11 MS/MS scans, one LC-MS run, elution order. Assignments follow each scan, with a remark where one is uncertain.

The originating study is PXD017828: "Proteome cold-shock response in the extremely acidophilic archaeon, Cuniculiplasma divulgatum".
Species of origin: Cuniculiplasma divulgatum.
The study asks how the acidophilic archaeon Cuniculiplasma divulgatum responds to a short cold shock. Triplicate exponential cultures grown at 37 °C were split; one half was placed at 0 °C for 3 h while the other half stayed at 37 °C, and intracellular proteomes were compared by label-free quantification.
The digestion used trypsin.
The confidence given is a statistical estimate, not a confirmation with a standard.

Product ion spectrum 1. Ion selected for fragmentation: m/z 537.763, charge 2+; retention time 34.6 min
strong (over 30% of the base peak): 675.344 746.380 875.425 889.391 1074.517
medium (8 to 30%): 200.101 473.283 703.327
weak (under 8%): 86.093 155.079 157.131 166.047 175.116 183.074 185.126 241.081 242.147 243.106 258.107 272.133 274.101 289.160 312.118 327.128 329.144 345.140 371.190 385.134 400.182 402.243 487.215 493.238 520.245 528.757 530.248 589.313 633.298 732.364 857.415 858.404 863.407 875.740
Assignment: AQEASDAINR
Certainty: 0.99
Matched intensity: 78%
Assigned peaks: 175.116 y1, 183.074 b2-NH3, 200.101 b2, 258.107 int QE, 272.133 y2-NH3, 274.101 int ASD, 289.160 y2, 312.118 b3-NH3, 329.144 b3, 345.140 int ASDA, 400.182 b4, 402.243 y3, 473.283 y4, 487.215 b5, 493.238 y9-H2O++, 528.757 precursor-H2O++, 675.344 y6, 746.380 y7, 857.415 y8-H2O, 858.404 y8-NH3, 875.425 y8, 1074.517 precursor

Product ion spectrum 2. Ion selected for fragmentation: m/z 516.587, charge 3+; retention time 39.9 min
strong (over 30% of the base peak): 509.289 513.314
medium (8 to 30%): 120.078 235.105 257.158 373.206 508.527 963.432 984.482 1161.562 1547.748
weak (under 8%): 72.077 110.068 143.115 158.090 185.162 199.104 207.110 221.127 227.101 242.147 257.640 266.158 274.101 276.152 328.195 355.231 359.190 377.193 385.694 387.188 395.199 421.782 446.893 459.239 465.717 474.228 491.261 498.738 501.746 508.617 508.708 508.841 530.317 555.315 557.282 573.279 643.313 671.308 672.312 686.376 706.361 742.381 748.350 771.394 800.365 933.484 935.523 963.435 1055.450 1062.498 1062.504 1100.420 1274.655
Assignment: SGEIVVYQDGTHSR
Certainty: 0.90
Matched intensity: 17%
Assigned peaks: 158.090 y1-NH3, 274.101 b3, 359.190 a4, 387.188 b4, 557.282 y5, 672.312 y6, 800.365 y7, 963.432 y8, 1062.498 y9, 1161.562 y10, 1274.655 y11, 1547.748 precursor

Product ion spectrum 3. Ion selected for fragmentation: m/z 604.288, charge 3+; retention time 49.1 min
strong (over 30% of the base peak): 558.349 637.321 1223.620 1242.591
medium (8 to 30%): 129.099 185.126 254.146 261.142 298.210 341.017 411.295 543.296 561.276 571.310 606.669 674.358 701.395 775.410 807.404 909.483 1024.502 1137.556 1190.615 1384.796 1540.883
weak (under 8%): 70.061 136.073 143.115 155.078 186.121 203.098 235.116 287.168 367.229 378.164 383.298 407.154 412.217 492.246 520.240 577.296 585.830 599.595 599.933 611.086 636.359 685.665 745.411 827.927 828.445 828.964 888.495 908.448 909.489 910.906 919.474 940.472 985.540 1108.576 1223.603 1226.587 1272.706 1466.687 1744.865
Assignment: TATADQDSLTGPDSIYR
Certainty: 0.90
Matched intensity: 7%
Assigned peaks: 261.142 y4-NH3++, 807.404 y7, 908.448 y8, 1108.576 y10, 1223.603 y11, 1466.687 y13

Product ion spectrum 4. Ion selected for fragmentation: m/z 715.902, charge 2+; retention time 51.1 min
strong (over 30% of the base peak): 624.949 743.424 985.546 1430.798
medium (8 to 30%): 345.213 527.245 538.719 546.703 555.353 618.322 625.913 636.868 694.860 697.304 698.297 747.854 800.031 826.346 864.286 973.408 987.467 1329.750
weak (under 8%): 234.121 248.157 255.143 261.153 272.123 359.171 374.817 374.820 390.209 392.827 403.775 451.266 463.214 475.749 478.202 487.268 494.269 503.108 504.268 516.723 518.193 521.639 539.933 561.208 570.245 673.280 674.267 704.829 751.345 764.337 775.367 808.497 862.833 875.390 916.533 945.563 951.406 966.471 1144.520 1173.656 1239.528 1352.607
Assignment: TGVDIHGPVPLPTK
Certainty: 0.90
Matched intensity: 23%
Assigned peaks: 248.157 y2, 345.213 y3, 487.268 b10++, 555.353 y5, 636.868 y12++, 808.497 y8, 945.563 y9, 1173.656 y11, 1329.750 y13, 1430.798 precursor

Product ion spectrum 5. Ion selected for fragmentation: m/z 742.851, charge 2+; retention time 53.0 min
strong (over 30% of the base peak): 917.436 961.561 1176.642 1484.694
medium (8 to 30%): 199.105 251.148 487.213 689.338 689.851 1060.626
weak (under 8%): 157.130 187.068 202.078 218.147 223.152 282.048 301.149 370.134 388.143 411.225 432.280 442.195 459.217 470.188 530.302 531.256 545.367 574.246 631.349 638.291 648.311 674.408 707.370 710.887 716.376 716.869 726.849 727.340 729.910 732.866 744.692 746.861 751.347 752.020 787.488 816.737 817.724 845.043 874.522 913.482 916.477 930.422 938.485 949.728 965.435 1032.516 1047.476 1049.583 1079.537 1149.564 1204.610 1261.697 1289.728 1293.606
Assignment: EEFYDQIEVANK
Certainty: 0.60
Assigned peaks: 388.143 b3-H2O, 916.477 y8, 1079.537 y9, 1484.694 precursor

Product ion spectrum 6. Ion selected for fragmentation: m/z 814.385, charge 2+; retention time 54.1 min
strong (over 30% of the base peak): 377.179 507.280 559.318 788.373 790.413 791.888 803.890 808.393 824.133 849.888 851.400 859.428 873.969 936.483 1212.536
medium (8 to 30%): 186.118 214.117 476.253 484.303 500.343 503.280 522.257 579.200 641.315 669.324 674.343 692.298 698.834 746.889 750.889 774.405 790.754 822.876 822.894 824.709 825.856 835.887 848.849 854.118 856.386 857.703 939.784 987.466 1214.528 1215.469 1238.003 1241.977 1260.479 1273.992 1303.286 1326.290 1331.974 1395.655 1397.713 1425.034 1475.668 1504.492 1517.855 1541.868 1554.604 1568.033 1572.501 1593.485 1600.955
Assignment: NGYEDIVYDPSTVR
Certainty: 0.90
Matched intensity: 7%
Assigned peaks: 559.318 y5, 579.200 b5, 674.343 y6, 692.298 b6, 936.483 y8

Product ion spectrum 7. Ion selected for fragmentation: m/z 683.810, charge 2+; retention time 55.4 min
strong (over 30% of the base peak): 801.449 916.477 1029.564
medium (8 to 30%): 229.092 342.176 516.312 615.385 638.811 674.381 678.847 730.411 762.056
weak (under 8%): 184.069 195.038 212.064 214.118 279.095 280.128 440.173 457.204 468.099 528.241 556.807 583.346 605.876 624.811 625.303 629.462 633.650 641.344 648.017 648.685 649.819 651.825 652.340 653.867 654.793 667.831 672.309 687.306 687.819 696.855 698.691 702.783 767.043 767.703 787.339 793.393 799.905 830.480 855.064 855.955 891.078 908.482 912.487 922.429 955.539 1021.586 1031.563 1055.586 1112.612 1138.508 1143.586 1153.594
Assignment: DISEEFELDNR
Certainty: 0.90
Matched intensity: 3%
Assigned peaks: 793.393 y6, 922.429 y7, 1138.508 y9

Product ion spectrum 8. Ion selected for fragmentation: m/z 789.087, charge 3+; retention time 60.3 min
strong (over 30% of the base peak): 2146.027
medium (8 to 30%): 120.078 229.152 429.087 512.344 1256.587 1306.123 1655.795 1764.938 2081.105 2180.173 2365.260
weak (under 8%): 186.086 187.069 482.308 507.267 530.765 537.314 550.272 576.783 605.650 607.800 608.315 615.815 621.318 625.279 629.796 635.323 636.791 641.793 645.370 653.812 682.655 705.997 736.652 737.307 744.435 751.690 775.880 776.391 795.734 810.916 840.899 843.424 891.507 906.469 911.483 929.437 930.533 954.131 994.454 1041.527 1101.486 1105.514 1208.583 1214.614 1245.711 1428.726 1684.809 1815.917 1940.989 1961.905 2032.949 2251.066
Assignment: GQVFLGHVTLVPEIGREEEQK
Certainty: 0.60
Assigned peaks: 120.078 immonium F, 186.086 b2, 550.272 y9-H2O++, 607.800 y10++, 1214.614 y10, 2081.105 y18, 2180.173 y19, 2365.260 precursor

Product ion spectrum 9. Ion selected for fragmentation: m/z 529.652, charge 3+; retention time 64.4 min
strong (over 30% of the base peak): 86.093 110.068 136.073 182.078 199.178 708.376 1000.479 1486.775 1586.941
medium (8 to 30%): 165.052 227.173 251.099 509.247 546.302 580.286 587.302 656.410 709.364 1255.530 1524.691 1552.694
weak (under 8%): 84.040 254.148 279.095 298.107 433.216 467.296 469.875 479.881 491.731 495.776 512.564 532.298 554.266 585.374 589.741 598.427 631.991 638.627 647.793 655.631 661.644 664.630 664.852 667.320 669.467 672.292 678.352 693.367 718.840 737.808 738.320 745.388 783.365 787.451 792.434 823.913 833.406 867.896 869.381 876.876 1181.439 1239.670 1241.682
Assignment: RFEILQMAILKPK
Certainty: 0.90
Matched intensity: 7%
Assigned peaks: 433.216 b3, 546.302 b4, 598.427 y5, 669.467 y6, 787.451 b6, 1586.941 precursor

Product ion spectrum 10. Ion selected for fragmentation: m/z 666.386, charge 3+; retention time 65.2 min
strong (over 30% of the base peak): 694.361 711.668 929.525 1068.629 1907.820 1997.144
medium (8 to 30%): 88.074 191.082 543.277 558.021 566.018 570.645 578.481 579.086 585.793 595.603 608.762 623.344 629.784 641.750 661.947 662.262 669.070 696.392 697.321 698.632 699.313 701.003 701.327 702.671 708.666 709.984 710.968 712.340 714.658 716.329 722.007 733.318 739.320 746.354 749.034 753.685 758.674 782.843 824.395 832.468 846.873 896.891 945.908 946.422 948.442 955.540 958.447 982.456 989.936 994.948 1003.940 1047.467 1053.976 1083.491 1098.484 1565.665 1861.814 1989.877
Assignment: IAISDKLDVIPGTTLIEAK
Certainty: 0.60
Assigned peaks: 832.468 y8, 929.525 y9, 955.540 b9, 1068.629 b10, 1997.144 precursor

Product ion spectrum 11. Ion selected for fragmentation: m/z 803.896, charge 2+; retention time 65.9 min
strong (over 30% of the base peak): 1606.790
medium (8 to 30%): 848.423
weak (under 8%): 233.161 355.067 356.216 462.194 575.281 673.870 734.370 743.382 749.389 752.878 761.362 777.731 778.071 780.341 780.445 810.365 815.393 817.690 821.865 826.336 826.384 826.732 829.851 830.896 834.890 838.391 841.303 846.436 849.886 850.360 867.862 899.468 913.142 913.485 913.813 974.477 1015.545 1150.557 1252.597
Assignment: LLENYVNWIGDDR
Certainty: 0.90
Matched intensity: 58%
Assigned peaks: 356.216 b3, 462.194 y4, 575.281 y5, 761.362 y6, 846.436 b7, 974.477 y8, 1606.790 precursor